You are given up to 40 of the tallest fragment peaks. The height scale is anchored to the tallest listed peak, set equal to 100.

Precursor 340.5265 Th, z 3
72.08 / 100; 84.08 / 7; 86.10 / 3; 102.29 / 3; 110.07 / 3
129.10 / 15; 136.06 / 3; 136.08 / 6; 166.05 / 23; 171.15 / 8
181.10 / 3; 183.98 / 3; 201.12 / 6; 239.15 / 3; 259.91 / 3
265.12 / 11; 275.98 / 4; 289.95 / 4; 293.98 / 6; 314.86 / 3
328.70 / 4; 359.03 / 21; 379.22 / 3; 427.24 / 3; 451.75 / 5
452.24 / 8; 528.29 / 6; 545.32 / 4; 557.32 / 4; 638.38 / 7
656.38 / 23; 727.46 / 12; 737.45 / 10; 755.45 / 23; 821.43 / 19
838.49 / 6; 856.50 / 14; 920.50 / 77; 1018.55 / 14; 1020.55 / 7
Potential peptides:
* VVRGNTKVM(ox), very likely, 85%
Formula: C42H78N14O13S
Share of listed intensity explained: 65%
Bond coverage: 4 of 8
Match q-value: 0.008
Protein: TOM1-like protein 2 (TOM1L2, Q6ZVM7)
Protein's organism: Homo sapiens
Matched peaks: 72.08 immonium V | 84.08 immonium K-NH3 | 166.05 y1 | 171.15 a2 | 201.12 y2-CH4SO | 265.12 y2 | 427.24 internal VRGN | 451.75 y8-H2O(2+) | 452.24 y8-NH3(2+) | 727.46 a7 | 755.45 b7 | 821.43 y7 | 856.50 y8-CH4SO | 920.50 y8

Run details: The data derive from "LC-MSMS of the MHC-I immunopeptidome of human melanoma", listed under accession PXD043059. Species sampled: Homo sapiens. Sample details: extract: MHC class I immunoprecipitated peptides. Prep note: protease digestion skipped. Instrument used: orbitrap.